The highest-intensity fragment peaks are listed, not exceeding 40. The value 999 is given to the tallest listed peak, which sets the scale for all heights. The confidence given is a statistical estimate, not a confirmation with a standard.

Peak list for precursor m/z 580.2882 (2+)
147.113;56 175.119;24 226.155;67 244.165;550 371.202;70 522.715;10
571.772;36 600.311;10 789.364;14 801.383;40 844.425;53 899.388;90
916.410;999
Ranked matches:
* RVDASASNDPK (prob. 99%)
Modified residues: none
Calculated monoisotopic mass: 1158.5629 Da
Share of listed intensity explained: 96%
Measured neutral mass: 1158.562 Da
Stretches of unproven order: R1-D3, A4-A6, S7-N8
Ion assignments:
b9: 916.410
y2: 244.165
b9-NH3: 899.388
b3: 371.202
y2-H2O: 226.155
y1: 147.113
b8: 801.383
precursor-NH3++: 571.772
y8: 789.364
b6: 600.311

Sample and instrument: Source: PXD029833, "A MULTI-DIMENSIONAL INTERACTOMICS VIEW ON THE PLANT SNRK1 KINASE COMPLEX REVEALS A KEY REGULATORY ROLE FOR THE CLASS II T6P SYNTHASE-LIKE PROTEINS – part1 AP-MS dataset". Sample species: Arabidopsis thaliana. Enzyme: trypsin.